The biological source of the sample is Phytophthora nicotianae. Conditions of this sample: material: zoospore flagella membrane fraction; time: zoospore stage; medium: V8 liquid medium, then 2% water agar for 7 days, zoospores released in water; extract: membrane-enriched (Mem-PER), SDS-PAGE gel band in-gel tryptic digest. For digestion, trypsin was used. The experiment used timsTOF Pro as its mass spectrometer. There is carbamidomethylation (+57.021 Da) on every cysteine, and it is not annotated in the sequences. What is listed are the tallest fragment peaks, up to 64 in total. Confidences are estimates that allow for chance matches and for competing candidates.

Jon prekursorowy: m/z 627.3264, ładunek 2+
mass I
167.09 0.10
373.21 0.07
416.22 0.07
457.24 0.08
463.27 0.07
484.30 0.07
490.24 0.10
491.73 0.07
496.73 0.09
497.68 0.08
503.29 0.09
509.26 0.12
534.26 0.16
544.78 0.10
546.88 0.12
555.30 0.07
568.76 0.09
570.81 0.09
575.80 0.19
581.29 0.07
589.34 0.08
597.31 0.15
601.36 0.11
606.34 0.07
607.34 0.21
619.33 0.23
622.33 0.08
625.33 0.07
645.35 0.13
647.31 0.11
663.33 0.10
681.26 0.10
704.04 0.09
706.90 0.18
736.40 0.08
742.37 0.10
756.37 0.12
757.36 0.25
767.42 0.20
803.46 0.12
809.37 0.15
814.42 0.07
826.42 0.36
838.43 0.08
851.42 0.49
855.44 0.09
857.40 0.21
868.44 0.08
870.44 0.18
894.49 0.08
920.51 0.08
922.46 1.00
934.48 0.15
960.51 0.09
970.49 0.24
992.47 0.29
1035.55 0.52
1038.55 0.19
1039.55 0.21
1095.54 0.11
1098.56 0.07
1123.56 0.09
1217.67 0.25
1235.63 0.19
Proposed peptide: AFLADEPVTYK (secure)
PTMs: none
Chemical formula: C59H88N12O18
Calculated mass: 1252.6340 Da
Precursor mass error: +3.4 ppm
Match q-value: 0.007
Peak assignments: y5-18 589.34, y5 607.34, b6 647.31, y6 736.40, y7 851.42, y8 922.46, y9 1035.55